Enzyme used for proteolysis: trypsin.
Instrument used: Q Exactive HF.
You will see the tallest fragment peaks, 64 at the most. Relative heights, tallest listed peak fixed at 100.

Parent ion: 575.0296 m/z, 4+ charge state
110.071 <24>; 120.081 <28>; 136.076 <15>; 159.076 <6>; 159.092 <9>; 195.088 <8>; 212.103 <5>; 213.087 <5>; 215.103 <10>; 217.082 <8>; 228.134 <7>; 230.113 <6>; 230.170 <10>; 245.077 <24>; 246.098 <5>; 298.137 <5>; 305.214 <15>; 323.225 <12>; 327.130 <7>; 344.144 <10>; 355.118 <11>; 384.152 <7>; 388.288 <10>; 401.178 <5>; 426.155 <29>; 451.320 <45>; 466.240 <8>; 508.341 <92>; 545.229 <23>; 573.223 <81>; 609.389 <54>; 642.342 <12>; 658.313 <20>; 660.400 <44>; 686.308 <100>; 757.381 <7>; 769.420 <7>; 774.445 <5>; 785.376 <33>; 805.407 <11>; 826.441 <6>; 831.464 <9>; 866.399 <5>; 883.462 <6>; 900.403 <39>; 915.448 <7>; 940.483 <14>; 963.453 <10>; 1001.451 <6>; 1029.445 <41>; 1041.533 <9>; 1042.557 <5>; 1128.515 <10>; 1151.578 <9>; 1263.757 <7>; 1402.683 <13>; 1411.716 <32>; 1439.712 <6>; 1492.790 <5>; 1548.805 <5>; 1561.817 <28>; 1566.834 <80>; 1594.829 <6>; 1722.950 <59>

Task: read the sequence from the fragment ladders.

Taking the precursor at m/z 575.0296 with its charge of 4+, we get a neutral mass of 2296.089 Da.

y series (read from the C-terminus; start 19.018, water plus a proton):
y1 451.320: +432.302 = K(+304.21)
y2 508.341: +57.021 = G
y3 609.389: +101.048 = T
y4 769.420: +160.031 = C(+57.02)
y5 826.441: +57.021 = G
y6 883.462: +57.021 = G
y7 940.483: +57.021 = G
y8 1041.533: +101.050 = T
Last y -> MH+ (whole peptide): 1255.56 = unidentified residues

Reading the b ions from the N-terminus, with a proton (1.007) as the start:
b2 195.088: +194.081 = a gap that could be G + H
b3 355.118: +160.030 = C(+57.02)
b4 426.155: +71.037 = A
b5 573.223: +147.068 = F
b6 686.308: +113.085 = L/I
b7 785.376: +99.068 = V
b8 900.403: +115.027 = D
b9 1029.445: +129.042 = E
b10 1128.515: +99.070 = V

Given the precursor mass, the b ion at 1128.515 and the y ion at 1041.533 break bonds that are 128.06 apart: Q

From these steps alone: {194.081}C(cam)AFLVDEVQTGGGC(cam)TGK(tmtpro). L = Leu or Ile.

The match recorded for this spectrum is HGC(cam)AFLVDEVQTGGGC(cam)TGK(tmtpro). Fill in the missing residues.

194.081: HG, 194.080 by calculation
Its calculated mass is 2296.090 Da, and the precursor gives 2296.089.

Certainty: 99%
What each peak is:
imm H 110.071
imm F 120.081
int TG 159.076
b(2) 195.088
int QT-H2O 212.103
int VD 215.103
int DE-CO 217.082
int VQ 228.134
int QT 230.113
int DE 245.077
tag ion 305.214
int VDE 344.144
b(3) 355.118
b(4) 426.155
y(1) 451.320
y(2) 508.341
a(5) 545.229
b(5) 573.223
y(3) 609.389
a(6) 658.313
b(6) 686.308
a(7) 757.381
y(4) 769.420
b(7) 785.376
y(5) 826.441
y(6) 883.462
b(8) 900.403
y(7) 940.483
a(9) 1001.451
b(9) 1029.445
y(8) 1041.533
b(10) 1128.515
y(9)-H2O 1151.578